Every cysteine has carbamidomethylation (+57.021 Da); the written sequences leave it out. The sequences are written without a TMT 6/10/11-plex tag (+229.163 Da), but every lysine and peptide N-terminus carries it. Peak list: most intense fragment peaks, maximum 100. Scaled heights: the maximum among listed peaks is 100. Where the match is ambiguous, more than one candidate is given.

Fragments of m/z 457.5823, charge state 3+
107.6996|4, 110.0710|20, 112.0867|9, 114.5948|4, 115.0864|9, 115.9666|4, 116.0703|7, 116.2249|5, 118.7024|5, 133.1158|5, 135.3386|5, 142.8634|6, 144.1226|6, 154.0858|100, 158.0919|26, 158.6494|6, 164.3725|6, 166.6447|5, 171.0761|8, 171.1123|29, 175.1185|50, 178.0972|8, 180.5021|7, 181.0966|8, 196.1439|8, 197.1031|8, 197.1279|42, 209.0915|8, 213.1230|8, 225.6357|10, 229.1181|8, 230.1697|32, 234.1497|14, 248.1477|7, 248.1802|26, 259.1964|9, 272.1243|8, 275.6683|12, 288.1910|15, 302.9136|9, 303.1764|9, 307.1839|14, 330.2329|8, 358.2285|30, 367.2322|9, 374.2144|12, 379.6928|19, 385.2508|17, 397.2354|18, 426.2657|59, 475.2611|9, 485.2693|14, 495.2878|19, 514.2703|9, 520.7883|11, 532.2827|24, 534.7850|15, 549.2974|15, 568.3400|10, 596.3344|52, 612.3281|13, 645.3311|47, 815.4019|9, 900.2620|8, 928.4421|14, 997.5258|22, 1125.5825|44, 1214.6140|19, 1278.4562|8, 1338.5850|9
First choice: GRP(ox)GP(ox)P(ox)GTAGAR [90%]
Molecular formula: C53[13C]4H96N19[15N]O19; Error: -1.1 ppm; Matched intensity: 43%; Bond coverage: 10 of 11; Protein: Collagen alpha-1(I) chain (Col1a1, P11087); Location: 300-311; Organism: Mus musculus
Annotated peaks: [(426.2657, "b2-NH3"), (596.3344, "b4-NH3"), (175.1185, "y1"), (645.3311, "y7"), (1125.5825, "b10"), (230.1697, "intact tag"), (158.0919, "y1-NH3"), (532.2827, "y6"), (997.5258, "b8"), (379.6928, "y8 2+"), (534.7850, "b9 2+"), (307.1839, "b4 2+"), (928.4421, "y10"), (374.2144, "y4"), (475.2611, "y5"), (259.1964, "a1"), (815.4019, "y9"), (514.2703, "y6-H2O"), (112.0867, "Imm-R-NH3"), (303.1764, "y3"), (272.1243, "P(ox)GT internal")]

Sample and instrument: Taxon: Mus musculus. Sample details: strain: C57BL/6J; genotype: wild type. For digestion, trypsin was used. These spectra were measured on Orbitrap Fusion Lumos.